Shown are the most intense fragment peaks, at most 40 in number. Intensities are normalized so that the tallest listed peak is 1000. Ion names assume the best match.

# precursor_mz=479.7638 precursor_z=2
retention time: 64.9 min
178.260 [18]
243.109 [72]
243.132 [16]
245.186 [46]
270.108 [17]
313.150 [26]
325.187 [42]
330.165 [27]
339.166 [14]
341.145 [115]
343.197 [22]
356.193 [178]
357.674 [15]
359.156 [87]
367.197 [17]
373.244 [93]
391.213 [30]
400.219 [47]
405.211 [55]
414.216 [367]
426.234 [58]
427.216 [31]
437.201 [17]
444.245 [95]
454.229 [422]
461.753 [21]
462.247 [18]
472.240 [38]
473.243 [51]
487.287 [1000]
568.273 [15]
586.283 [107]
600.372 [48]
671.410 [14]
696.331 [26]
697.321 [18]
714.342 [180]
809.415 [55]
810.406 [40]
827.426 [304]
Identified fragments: 245.186: y2, 373.244: y3, 487.287: y4, 600.372: y5, 671.410: y6, 359.156: b4, 472.240: b5, 586.283: b6, 714.342: b7, 827.426: b8, 270.108: b3-H2O, 341.145: b4-H2O, 454.229: b5-H2O, 568.273: b6-H2O, 696.331: b7-H2O, 697.321: b7-NH3, 809.415: b8-H2O, 810.406: b8-NH3, 444.245: a5, 243.109: internal NQ, 343.197: internal SAAI, 356.193: internal INQ
Sequences that fit:
#1 ESAAINQIL, 90%
#2 EQTLNQLL, 5%
Another sequence also explains some of the peaks.
Molecular formula: C41H71N11O15 | Calculated mass: 957.5131 Da | Mass error: -0.1 ppm | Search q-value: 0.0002 | Order taken from the database: E1-A3

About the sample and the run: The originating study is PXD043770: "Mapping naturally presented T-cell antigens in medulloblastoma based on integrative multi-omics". The sample was prepared from Homo sapiens. The sample: material: brain tumor tissue; clinical group: medulloblastoma; extract: HLA class I immunoprecipitation (W6/32). Keep in mind that nobody digested this sample with a protease before measuring it. Recorded with CID fragmentation (instrument: Orbitrap Fusion Lumos).